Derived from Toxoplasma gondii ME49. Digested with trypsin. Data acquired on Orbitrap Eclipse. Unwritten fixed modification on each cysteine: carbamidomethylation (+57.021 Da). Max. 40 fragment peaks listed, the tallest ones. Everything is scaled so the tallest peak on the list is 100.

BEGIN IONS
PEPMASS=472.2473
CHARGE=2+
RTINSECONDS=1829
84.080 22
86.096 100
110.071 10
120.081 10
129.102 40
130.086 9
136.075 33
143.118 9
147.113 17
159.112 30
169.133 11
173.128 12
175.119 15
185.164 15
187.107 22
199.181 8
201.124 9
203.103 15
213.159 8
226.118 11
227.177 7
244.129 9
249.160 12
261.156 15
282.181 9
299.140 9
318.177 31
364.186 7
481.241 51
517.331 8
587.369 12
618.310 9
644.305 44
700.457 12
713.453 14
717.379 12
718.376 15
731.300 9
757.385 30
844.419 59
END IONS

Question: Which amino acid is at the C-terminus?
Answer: Residue: lysine (K).

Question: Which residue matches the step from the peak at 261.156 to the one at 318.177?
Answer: Observed difference: 57.021. Matching residue: glycine (G). Residue mass: 57.021.

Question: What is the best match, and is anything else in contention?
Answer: VSLYYGNK
Probability: 99%

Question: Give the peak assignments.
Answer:
* 86.10 = immonium L/I
* 844.42 = y7
* 481.24 = y4
* 644.31 = y5
* 129.10 = y1-H2O
* 136.08 = immonium Y
* 318.18 = y3
* 159.11 = a2
* 757.39 = y6
* 84.08 = immonium K-NH3
* 187.11 = b2
* 147.11 = y1
* 261.16 = y2
* 173.13 = SL-CO internal
* 201.12 = SL internal
* 130.09 = y1-NH3
* 244.13 = y2-NH3
* 282.18 = b3-H2O
* 364.19 = SLY internal

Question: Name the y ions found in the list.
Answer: y1, y2, y3, y4, y5, y6 and y7.

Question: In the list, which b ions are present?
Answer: b2.

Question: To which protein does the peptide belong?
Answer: Adaptin c-terminal domain-containing protein (TGME49_272600, S8F1V8), residues 1449 to 1456.